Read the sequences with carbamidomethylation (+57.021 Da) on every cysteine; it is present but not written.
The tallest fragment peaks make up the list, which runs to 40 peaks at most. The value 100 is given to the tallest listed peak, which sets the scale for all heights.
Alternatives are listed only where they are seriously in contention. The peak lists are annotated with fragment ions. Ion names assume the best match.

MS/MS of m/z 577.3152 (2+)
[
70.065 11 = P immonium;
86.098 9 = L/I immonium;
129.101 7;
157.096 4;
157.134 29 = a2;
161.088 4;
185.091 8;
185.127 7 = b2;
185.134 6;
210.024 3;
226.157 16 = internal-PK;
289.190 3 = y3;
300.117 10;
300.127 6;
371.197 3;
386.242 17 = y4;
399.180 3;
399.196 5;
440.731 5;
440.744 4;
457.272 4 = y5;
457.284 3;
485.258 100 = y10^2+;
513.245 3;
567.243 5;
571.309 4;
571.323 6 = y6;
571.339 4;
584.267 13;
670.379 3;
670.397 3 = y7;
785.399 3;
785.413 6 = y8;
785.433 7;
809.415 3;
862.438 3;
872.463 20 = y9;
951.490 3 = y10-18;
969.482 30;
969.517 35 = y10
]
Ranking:
1. ALPSDVNAPKAA	firm
Molecular formula: C50H84N14O17; Mass error: +1.7 ppm; Share of listed intensity explained: 64%; Bond coverage: 8 of 11; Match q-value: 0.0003; Source protein: Large ribosomal subunit protein bL20 (rplT, A0A2U8NV05); Location: 116-127; Organism: Streptomyces globisporus; Order taken from the database: A1-L2, K10-A12

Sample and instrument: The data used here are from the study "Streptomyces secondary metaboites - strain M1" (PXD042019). The sample was obtained from Streptomyces globisporus. Conditions of this sample: strain: M1 (rhizosphere isolate); material: mycelium (intracellular proteins); time: 3 days; extract: tryptic/Lys-C peptides of TCA-precipitated protein. Proteins were proteolysed with trypsin. Spectra from TripleTOF 5600.